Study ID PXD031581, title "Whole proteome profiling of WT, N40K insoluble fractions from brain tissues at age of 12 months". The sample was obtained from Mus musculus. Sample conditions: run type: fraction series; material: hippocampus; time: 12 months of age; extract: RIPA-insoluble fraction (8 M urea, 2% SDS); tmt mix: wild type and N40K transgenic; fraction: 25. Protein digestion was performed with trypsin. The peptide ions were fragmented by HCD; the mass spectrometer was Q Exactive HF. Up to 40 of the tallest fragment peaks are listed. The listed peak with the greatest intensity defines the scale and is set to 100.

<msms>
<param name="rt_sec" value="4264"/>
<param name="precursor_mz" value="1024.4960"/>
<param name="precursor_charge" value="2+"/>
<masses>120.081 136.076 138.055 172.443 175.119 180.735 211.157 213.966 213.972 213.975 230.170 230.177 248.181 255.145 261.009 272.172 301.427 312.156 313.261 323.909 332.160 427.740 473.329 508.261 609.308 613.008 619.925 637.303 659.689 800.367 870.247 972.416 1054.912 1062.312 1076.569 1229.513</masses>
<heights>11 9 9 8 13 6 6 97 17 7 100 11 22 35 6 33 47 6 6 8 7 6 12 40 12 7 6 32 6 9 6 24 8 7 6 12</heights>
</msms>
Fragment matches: 175.119 [y1], 272.172 [y2], 1076.569 [y9], 508.261 [b2], 637.303 [b3], 800.367 [b4], 972.416 [b6], 1229.513 [b8], 255.145 [y2-17], 609.308 [a3], 120.081 [imm. F], 136.076 [imm. Y], 230.170 [whole tag]
Best candidate: [+229.1629]-YDEYGDEQVTFTVPR (99%)
Modified residues: a TMT 6/10/11-plex tag on the N-terminus
Theoretical neutral mass: 2046.9737 Da
Mass error: +1.8 ppm
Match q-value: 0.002
Source protein: DnaJ homolog subfamily C member 18 (Dnajc18, Q9CZJ9)
Neutral mass: 2046.977 Da